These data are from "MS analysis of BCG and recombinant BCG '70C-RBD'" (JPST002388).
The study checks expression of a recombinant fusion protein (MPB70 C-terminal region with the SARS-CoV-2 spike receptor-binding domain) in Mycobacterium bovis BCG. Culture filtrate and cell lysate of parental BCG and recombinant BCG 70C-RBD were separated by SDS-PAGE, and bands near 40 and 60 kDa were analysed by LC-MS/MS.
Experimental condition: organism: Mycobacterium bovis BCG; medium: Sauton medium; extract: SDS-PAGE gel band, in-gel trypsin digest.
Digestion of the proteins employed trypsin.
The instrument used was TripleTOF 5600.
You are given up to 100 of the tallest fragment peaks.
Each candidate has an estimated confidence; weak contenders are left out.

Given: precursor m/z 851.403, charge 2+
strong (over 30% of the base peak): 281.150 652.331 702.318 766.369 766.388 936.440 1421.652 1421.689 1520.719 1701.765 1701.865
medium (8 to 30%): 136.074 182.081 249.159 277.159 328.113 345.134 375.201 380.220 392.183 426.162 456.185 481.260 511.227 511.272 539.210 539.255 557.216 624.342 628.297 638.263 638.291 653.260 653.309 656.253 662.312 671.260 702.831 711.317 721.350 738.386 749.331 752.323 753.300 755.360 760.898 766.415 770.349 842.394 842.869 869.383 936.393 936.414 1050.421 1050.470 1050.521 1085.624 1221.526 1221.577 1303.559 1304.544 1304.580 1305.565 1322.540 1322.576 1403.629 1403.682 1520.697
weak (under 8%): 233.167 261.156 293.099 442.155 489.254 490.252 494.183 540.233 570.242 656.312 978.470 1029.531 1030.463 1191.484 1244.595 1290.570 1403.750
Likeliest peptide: LYDFINPDDQTVVY (99%)
PTMs: none; Theoretical neutral mass: 1700.7934 Da; Share of listed intensity explained: 50%; Neutral mass: 1700.791 Da; Residues the ladder does not order: L1-Y2, P7-D8, D9-Q10
Fragment assignments:
- Imm-Y, 136.074
- y1+, 182.081
- internal FI-CO, 233.167
- a2+, 249.159
- internal FI, 261.156
- b2+, 277.159
- y2+, 281.150
- internal PDD, 328.113
- internal DQT, 345.134
- internal FIN, 375.201
- y3+, 380.220
- b3+, 392.183
- internal YDF, 426.162
- internal NPDD, 442.155
- y4+, 481.260
- b4+, 539.255
- internal PDDQT, 557.216
- a5+, 624.342
- b5+, 652.331
- a6+, 738.386
- b6-NH3+, 749.331
- b6+, 766.369
- parent-H2O++, 842.394
- parent-NH3++, 842.869
- y8+, 936.440
- b8+, 978.470
- y9+, 1050.470
- b10+, 1221.526
- b11-H2O+, 1304.580
- b11-NH3+, 1305.565
- b11+, 1322.576
- b12-H2O+, 1403.629
- b12+, 1421.652
- b13+, 1520.719